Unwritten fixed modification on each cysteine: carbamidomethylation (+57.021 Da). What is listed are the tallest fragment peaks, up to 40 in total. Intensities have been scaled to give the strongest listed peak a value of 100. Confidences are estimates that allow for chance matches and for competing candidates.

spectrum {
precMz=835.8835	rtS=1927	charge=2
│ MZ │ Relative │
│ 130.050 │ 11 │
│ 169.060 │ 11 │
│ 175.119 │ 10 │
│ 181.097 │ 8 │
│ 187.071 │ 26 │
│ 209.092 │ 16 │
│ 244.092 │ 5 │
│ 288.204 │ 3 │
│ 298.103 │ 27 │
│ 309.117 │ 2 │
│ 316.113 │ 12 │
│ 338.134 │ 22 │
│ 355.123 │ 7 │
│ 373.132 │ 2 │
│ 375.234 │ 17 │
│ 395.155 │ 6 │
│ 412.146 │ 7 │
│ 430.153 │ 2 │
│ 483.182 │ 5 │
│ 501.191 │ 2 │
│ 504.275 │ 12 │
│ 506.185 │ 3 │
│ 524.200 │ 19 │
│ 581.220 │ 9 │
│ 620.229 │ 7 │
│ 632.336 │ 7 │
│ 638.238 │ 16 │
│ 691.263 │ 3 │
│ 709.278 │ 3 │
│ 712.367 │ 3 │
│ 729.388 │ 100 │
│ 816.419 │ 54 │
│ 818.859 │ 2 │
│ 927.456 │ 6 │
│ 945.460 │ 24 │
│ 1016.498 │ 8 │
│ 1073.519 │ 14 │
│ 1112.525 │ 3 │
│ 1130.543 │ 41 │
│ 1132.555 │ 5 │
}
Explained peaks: 175.119 -> y(1) +R | 288.204 -> y(2) +L | 375.234 -> y(3) +S | 504.275 -> y(4) +E | 632.336 -> y(6) +GA | 729.388 -> y(7) +P | 816.419 -> y(8) +S | 945.460 -> y(9) +E | 1016.498 -> y(10) +A | 1073.519 -> y(11) +G | 1130.543 -> y(12) +G | 712.367 -> y(7)-17 | 927.456 -> y(9)-18 | 1112.525 -> y(12)-18 | 209.092 -> b(2)-17 | 338.134 -> b(3)-17 | 395.155 -> b(4)-17 | 524.200 -> b(5)-17 | 581.220 -> b(6)-17 | 638.238 -> b(7)-17 | 709.278 -> b(8)-17 | 169.060 -> int. EG-18 | 187.071 -> int. EG | 244.092 -> int. GEG | 298.103 -> int. EGE-18 | 316.113 -> int. EGE | 373.132 -> int. EGEG
Likeliest peptide: QPEGEGGAESPGAESLR
Reliability: firm, 99%
PTMs: none | Chemical formula: C67H107N21O29 | Error: -1.1 ppm | Matched intensity: 88% | Protein match: Transmembrane protein 79 (TMEM79, Q9BSE2) | Taxon: Homo sapiens | Observed mass: 1669.752 Da | Stretches of unproven order: Q1-E5, G12-A13

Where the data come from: Sample species: Homo sapiens. Proteolysis was carried out with trypsin. The fragmentation method was HCD.